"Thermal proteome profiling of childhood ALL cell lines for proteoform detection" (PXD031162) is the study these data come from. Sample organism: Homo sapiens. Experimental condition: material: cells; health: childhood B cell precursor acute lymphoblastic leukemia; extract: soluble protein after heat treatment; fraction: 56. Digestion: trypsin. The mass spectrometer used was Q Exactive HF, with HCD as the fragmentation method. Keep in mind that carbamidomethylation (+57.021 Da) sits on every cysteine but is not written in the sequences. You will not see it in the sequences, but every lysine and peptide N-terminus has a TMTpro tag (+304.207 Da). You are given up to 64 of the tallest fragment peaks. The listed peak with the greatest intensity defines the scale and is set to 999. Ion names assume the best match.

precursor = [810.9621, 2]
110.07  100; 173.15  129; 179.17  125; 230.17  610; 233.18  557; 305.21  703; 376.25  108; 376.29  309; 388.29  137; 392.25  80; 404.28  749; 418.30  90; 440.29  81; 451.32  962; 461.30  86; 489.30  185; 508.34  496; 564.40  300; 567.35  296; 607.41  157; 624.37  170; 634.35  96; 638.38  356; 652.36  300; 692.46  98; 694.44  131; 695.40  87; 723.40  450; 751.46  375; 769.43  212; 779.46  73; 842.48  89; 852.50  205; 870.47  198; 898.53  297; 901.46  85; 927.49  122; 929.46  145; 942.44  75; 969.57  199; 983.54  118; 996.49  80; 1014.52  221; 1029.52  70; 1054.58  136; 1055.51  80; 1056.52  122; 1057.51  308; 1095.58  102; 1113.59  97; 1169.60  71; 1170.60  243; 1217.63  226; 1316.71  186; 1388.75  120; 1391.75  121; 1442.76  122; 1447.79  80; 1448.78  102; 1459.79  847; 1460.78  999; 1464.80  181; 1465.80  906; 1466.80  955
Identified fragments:
m/z 451.32: y1
m/z 564.40: y2
m/z 692.46: y3
m/z 852.50: y4
m/z 983.54: y5
m/z 1054.58: y6
m/z 1217.63: y7
m/z 404.28: b1
m/z 567.35: b2
m/z 638.38: b3
m/z 769.43: b4
m/z 929.46: b5
m/z 1057.51: b6
m/z 1170.60: b7
m/z 376.29: a1
m/z 901.46: a5
m/z 1029.52: a6
m/z 305.21: tag ion
Proposed sequence: VYAMCQIK - 98%
Modified residues: only the fixed ones; Elemental formula: C60[13C]14H123N13[15N]4O18S2; Monoisotopic mass: 1619.9025 Da; Mass error: +4.4 ppm; Matched intensity: 33%; Cleavages seen: 7 of 7; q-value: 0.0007; Protein match: Protein transport protein Sec24B (SEC24B, O95487); Location: 1099-1106; Taxon: Homo sapiens; Neutral mass: 1619.910 Da; Residues whose order the peaks leave open: none
Likely co-fragmented peptide: PSYAFGSVGK, 2+, precursor 810.97. Ions: b2 489.30, y2 508.34, y3 607.41, b3 652.36, y4 694.44, b4 723.40, y5 751.46, b5 870.47, y6 898.53, b6 927.49, y7 969.57, b7 1014.52, b8 1113.59